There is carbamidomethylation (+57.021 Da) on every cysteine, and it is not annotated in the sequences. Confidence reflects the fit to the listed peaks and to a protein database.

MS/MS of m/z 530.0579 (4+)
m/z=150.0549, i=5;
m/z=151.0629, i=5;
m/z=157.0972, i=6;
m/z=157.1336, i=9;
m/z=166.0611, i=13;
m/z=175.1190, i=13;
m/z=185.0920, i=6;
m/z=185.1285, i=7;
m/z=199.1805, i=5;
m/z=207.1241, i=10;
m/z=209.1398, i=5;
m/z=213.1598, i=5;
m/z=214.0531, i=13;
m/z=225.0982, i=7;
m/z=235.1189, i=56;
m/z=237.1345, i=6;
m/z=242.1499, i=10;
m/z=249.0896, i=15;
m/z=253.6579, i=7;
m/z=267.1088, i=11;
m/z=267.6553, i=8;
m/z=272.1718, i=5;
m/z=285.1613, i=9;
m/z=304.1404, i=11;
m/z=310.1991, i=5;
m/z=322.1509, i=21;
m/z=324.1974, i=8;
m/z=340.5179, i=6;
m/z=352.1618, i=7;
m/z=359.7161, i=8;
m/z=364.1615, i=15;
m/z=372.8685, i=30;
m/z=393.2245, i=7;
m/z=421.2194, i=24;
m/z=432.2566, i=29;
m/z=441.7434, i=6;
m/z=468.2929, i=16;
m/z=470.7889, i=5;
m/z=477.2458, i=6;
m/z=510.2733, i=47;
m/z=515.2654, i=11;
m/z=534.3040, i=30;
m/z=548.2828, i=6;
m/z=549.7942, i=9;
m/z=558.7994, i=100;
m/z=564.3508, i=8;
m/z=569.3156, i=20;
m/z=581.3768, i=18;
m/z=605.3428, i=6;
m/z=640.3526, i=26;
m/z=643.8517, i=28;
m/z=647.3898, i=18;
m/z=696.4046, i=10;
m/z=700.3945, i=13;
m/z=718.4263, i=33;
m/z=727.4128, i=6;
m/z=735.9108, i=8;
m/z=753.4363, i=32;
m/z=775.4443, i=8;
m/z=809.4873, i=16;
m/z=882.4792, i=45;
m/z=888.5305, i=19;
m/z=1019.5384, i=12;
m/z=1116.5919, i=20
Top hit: PSHVLLAIGLPHEIAHGSLR
Probability: 99%
Modifications: none | Elemental formula: C96H157N29O25 | Calculated monoisotopic mass: 2116.1905 Da | Error: +5.6 ppm | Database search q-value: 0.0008 | Precursor neutral mass: 2116.202 Da | Peptide ends: one end was not made by the enzyme | Order not fixed by the main ion series: P1-S2, G17-L19
Peak identities:
* 157.0972 = a2
* 157.1336 = int. LA-28
* 175.1190 = y1
* 185.0920 = b2
* 185.1285 = int. LA
* 207.1241 = int. PH-28
* 209.1398 = int. HV-28
* 213.1598 = int. VL
* 225.0982 = int. SH
* 235.1189 = int. PH
* 237.1345 = int. HV
* 242.1499 = int. AIG
* 267.1088 = int. HE
* 267.6553 = b5^2+
* 285.1613 = y5^2+
* 304.1404 = b3-18
* 322.1509 = b3
* 324.1974 = b6^2+
* 340.5179 = y9^3+
* 359.7161 = b7^2+
* 364.1615 = int. PHE
* 372.8685 = y10^3+
* 393.2245 = a4
* 421.2194 = b4
* 432.2566 = y4
* 441.7434 = y8^2+
* 477.2458 = int. LPHE
* 510.2733 = y9^2+
* 534.3040 = b5
* 548.2828 = int. PHEIA
* 549.7942 = y10-18^2+
* 558.7994 = y10^2+
* 569.3156 = y5
* 640.3526 = y6
* 643.8517 = y12^2+
* 647.3898 = b6
* 700.3945 = y13^2+
* 718.4263 = b7
* 735.9108 = y14^2+
* 753.4363 = y7
* 882.4792 = y8
* 888.5305 = b9
* 1019.5384 = y9
* 1116.5919 = y10

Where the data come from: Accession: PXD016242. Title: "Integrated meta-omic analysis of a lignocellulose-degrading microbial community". The sample: organism: SEM1b microbial consortium (Ruminiclostridium thermocellum, Coprothermobacter proteolyticus, Methanothermobacter thermautotrophicus and others); material: cells from culture; medium: spruce cellulose medium; time: 23 h. Protease for the digest: trypsin. The instrument in this experiment was Q Exactive; ions were fragmented by HCD.